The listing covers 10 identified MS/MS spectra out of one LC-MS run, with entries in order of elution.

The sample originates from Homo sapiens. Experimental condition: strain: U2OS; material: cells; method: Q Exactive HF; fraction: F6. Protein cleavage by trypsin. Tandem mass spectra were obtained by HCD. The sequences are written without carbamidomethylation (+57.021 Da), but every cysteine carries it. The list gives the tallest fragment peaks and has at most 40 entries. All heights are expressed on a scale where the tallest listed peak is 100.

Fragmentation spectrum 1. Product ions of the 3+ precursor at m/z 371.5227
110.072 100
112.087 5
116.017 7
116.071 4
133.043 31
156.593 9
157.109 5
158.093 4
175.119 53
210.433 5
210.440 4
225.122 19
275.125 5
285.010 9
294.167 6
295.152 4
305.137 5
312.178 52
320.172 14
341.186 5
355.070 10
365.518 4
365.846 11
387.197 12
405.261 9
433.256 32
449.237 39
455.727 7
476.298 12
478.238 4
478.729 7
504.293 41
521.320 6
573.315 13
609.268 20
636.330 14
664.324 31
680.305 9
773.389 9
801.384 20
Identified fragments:
175.119 → y1 +R
312.178 → y2 +H
156.593 → y2 2+
449.237 → y3 +H
225.122 → y3 2+
609.268 → y4 +C
305.137 → y4 2+
680.305 → y5 +A
478.729 → y7 2+ +YL
320.172 → b2 +RY
433.256 → b3 +L
504.293 → b4 +A
664.324 → b5 +C
801.384 → b6 +H
157.109 → y1-H2O
158.093 → y1-NH3
294.167 → y2-H2O
295.152 → y2-NH3
405.261 → a3
476.298 → a4
636.330 → a5
773.389 → a6
365.518 → parent-H2O 3+
365.846 → parent-NH3 3+
275.125 → internal-HH
110.072 → imm. H
112.087 → imm. R-NH3
133.043 → imm. C(cam)
Peptide: RYLACHHR 0.99
Mods: only the fixed ones
Share of listed intensity explained: 87%
Taxon: Homo sapiens

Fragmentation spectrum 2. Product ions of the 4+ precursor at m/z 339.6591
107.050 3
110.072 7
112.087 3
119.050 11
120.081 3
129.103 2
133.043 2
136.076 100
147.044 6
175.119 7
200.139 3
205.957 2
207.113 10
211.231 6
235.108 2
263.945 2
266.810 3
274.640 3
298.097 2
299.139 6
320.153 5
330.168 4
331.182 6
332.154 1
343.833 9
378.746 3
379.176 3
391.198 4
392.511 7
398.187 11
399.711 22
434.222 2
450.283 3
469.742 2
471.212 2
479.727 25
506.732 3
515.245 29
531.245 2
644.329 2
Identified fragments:
175.119 → y1 +R
274.640 → y4 2+ +CGR
331.182 → y5 2+ +L
399.711 → y6 2+ +H
266.810 → y6 3+
479.727 → y7 2+ +C
320.153 → y7 3+
515.245 → y8 2+ +A
343.833 → y8 3+
398.187 → y9 3+ +Y
531.245 → y4-NH3
644.329 → y5-NH3
391.198 → y6-NH3 2+
471.212 → y7-NH3 2+
506.732 → y8-NH3 2+
299.139 → a2
207.113 → internal-YA-CO
235.108 → internal-YA
298.097 → internal-CH
110.072 → imm. H
112.087 → imm. R-NH3
133.043 → imm. C(cam)
136.076 → imm. Y
Peptide: YYACHLCGRR 0.99
Mods: only the fixed ones
Share of listed intensity explained: 81%
Taxon: Homo sapiens

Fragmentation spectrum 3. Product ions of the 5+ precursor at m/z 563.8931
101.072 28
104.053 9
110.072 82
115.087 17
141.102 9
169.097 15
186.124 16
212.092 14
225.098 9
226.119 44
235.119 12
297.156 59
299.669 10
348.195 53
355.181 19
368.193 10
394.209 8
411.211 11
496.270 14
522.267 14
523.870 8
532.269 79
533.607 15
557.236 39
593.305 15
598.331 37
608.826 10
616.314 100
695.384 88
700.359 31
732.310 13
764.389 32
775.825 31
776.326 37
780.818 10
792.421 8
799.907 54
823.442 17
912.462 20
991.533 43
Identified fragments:
598.331 → y6
299.669 → y6 2+
695.384 → y7 +P
348.195 → y7 2+
823.442 → y8 +Q
991.533 → y10 +PA
496.270 → y10 2+
608.826 → y12 2+ +PQ
792.421 → y16 2+
532.269 → b9 2+
355.181 → b9 3+
616.314 → b11 2+ +PA
411.211 → b11 3+
700.359 → b13 2+ +PA
764.389 → b14 2+ +Q
799.907 → b15 2+ +A
533.607 → b15 3+
912.462 → b17 2+ +PQ
141.102 → internal-PA-CO
169.097 → internal-PA
226.119 → internal-PQ
297.156 → internal-PQA
368.193 → internal-AQPA
394.209 → internal-QPAP
522.267 → internal-PQAQP
593.305 → internal-PQAQPA
101.072 → imm. Q
110.072 → imm. H
Peptide: HAHHRPQAQPAPAQAPQPAQPPATGPR with an M+1 precursor 0.90
Mods: none
Share of listed intensity explained: 81%
Taxon: Homo sapiens

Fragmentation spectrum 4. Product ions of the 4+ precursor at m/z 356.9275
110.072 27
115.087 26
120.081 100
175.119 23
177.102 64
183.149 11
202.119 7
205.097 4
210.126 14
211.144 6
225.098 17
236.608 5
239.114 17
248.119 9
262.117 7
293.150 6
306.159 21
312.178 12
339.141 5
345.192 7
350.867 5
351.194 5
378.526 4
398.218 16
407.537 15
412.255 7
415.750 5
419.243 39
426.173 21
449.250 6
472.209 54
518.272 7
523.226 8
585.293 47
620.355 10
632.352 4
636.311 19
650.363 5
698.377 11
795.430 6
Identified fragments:
175.119 → y1 +R
312.178 → y2 +H
472.209 → y3 +C
236.608 → y3 2+
585.293 → y4 +I
293.150 → y4 2+
698.377 → y5 +L
795.430 → y6 +P
398.218 → y6 2+
378.526 → y9 3+ +HNS
407.537 → y10 3+ +S
205.097 → b2 +GF
177.102 → a2
183.149 → internal-PL-CO
211.144 → internal-PL
225.098 → internal-SH
339.141 → internal-SHN
426.173 → internal-SHNS
110.072 → imm. H
120.081 → imm. F
Peptide: GFSHNSPLICHR 0.99
Mods: only the fixed ones
Share of listed intensity explained: 67%
Taxon: Homo sapiens

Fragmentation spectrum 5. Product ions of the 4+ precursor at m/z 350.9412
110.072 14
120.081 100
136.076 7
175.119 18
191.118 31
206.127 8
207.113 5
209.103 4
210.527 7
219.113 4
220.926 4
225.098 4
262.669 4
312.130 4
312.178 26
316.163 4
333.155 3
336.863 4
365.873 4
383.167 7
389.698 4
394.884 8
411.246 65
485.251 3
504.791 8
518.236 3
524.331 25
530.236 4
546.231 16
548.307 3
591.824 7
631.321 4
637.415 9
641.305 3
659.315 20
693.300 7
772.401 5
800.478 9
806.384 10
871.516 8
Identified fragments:
175.119 → y1 +R
312.178 → y2 +H
411.246 → y3 +V
206.127 → y3 2+
524.331 → y4 +I
262.669 → y4 2+
637.415 → y5 +L
800.478 → y6 +Y
871.516 → y7 +A
504.791 → y8 2+ +H
336.863 → y8 3+
548.307 → y9 2+ +S
365.873 → y9 3+
591.824 → y10 2+ +S
394.884 → y10 3+
219.113 → b2 +AF
530.236 → b5 +SSH
191.118 → a2
209.103 → internal-HA
225.098 → internal-SH
312.130 → internal-SSH
383.167 → internal-SSHA
485.251 → internal-HAYL
110.072 → imm. H
120.081 → imm. F
136.076 → imm. Y
Peptide: AFSSHAYLIVHR 0.99
Mods: none
Share of listed intensity explained: 80%
Taxon: Homo sapiens

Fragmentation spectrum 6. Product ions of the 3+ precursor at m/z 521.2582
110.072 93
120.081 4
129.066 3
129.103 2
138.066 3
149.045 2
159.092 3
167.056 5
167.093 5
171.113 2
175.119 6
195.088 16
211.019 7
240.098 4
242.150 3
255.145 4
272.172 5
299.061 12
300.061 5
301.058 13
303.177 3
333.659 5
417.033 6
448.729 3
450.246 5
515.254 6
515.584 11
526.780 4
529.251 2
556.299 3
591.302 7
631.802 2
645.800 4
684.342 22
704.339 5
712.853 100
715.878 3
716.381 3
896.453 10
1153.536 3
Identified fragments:
175.119 → y1 +R
272.172 → y2 +P
556.299 → y4 +FH
896.453 → y7 +PGW
448.729 → y7 2+
526.780 → y8 2+ +R
591.302 → y9 2+ +E
684.342 → y10 2+ +W
712.853 → y11 2+ +G
195.088 → b2 +HG
333.659 → b5 2+ +WER
1153.536 → b9
645.800 → b10 2+ +H
255.145 → y2-NH3
704.339 → y11-NH3 2+
167.093 → a2
515.254 → parent-H2O 3+
515.584 → parent-NH3 3+
529.251 → internal-GWER
110.072 → imm. H
120.081 → imm. F
159.092 → imm. W
Peptide: HGWERPGWFHPR 0.99
Mods: none
Share of listed intensity explained: 80%
Taxon: Homo sapiens

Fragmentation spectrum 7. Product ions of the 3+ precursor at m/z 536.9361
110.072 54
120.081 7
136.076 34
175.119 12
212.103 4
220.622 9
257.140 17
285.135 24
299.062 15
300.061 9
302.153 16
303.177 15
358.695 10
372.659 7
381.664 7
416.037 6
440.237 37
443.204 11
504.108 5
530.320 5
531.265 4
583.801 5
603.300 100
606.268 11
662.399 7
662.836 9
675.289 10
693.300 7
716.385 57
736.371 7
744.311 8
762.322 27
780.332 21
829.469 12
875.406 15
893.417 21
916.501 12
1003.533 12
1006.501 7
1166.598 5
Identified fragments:
175.119 → y1 +R
303.177 → y2 +Q
440.237 → y3 +H
220.622 → y3 2+
603.300 → y4 +Y
302.153 → y4 2+
716.385 → y5 +I
358.695 → y5 2+
829.469 → y6 +L
916.501 → y7 +S
1003.533 → y8 +S
1166.598 → y9 +Y
583.801 → y9 2+
662.836 → y11 2+ +SA
736.371 → y12 2+ +F
285.135 → b2 +HF
443.204 → b4 +SA
606.268 → b5 +Y
693.300 → b6 +S
780.332 → b7 +S
893.417 → b8 +L
1006.501 → b9 +I
675.289 → b6-H2O
762.322 → b7-H2O
381.664 → b7-H2O 2+
875.406 → b8-H2O
257.140 → a2
531.265 → parent-NH3 3+
110.072 → imm. H
120.081 → imm. F
136.076 → imm. Y
Peptide: HFSAYSSLIYHQR 0.99
Mods: none
Share of listed intensity explained: 90%
Taxon: Homo sapiens

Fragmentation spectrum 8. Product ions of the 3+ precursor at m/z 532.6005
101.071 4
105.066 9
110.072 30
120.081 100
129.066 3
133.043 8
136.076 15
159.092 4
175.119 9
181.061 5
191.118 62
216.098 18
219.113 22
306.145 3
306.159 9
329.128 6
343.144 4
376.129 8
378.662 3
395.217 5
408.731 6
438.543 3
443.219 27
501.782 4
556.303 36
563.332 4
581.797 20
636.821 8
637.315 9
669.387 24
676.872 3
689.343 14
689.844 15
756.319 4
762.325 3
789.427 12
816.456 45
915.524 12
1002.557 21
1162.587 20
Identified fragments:
175.119 → y1 +R
306.159 → y2 +M
443.219 → y3 +H
556.303 → y4 +I
669.387 → y5 +I
816.456 → y6 +F
408.731 → y6 2+
915.524 → y7 +V
1002.557 → y8 +S
501.782 → y8 2+
1162.587 → y9 +C
581.797 → y9 2+
689.343 → y11 2+ +SQ
219.113 → b2 +AF
306.145 → b3 +S
762.325 → b7-H2O
191.118 → a2
216.098 → internal-SQ
376.129 → internal-SQC
101.071 → imm. Q
110.072 → imm. H
120.081 → imm. F
133.043 → imm. C(cam)
689.844 → y11 2+ isotope
Peptide: AFSQCSVFIIHMR 0.99
Mods: only the fixed ones
Share of listed intensity explained: 84%
Taxon: Homo sapiens

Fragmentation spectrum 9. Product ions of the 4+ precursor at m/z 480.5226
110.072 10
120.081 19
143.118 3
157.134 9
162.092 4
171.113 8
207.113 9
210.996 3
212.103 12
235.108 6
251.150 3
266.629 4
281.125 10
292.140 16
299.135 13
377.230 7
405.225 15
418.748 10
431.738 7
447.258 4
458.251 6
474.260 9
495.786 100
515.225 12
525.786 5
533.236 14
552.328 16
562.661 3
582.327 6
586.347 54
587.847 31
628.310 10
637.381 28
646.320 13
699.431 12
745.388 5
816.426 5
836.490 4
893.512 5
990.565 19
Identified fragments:
586.347 → y4
699.431 → y5 +I
836.490 → y6 +H
418.748 → y6 2+
893.512 → y7 +G
447.258 → y7 2+
990.565 → y8 +P
495.786 → y8 2+
552.328 → y9 2+ +L
587.847 → y10 2+ +A
637.381 → y11 2+ +V
235.108 → b2 +FS
533.236 → b5 +PNS
646.320 → b6 +L
745.388 → b7 +V
816.426 → b8 +A
515.225 → b5-H2O
628.310 → b6-H2O
207.113 → a2
143.118 → internal-VA-CO
171.113 → internal-VA
212.103 → internal-PN
251.150 → internal-HI
281.125 → internal-SPN-H2O
292.140 → internal-PGH
299.135 → internal-SPN
405.225 → internal-LPGH
582.327 → internal-PNSLVA
110.072 → imm. H
120.081 → imm. F
Peptide: FSPNSLVALPGHIPWRK 0.99
Mods: none
Share of listed intensity explained: 89%
Taxon: Homo sapiens

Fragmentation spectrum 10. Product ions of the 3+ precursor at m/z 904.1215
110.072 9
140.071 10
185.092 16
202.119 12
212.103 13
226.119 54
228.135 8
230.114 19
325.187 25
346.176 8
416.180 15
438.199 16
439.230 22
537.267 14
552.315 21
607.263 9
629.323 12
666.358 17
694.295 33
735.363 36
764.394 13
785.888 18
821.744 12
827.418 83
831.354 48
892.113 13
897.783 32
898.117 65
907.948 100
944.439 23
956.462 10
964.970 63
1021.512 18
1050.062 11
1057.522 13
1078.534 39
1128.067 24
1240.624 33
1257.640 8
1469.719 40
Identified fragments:
607.263 → y5
694.295 → y6 +S
831.354 → y7 +H
416.180 → y7 2+
944.439 → y8 +L
1057.522 → y9 +L
1257.640 → y11 +SL
629.323 → y11 2+
1469.719 → y13 +PD
735.363 → y13 2+
785.888 → y14 2+ +T
907.948 → y16 2+ +PF
964.970 → y17 2+ +N
1021.512 → y18 2+ +I
1078.534 → y19 2+ +N
1128.067 → y20 2+ +V
827.418 → y22 3+ +PQ
230.114 → b2 +QT
1240.624 → b11
956.462 → y17-NH3 2+
212.103 → b2-H2O
438.199 → b4-NH3
537.267 → b5-NH3
764.394 → b7-NH3
202.119 → a2
897.783 → parent-H2O 3+
898.117 → parent-NH3 3+
226.119 → internal-PQ
228.135 → internal-QV
325.187 → internal-PQV
346.176 → internal-PFT
439.230 → internal-PQVN
552.315 → internal-PQVNI
666.358 → internal-PQVNIN
110.072 → imm. H
Peptide: QTPQVNINPFTPDSLLLHSSGQCR with an M+1 precursor 0.90
Mods: only the fixed ones
Share of listed intensity explained: 94%
Taxon: Homo sapiens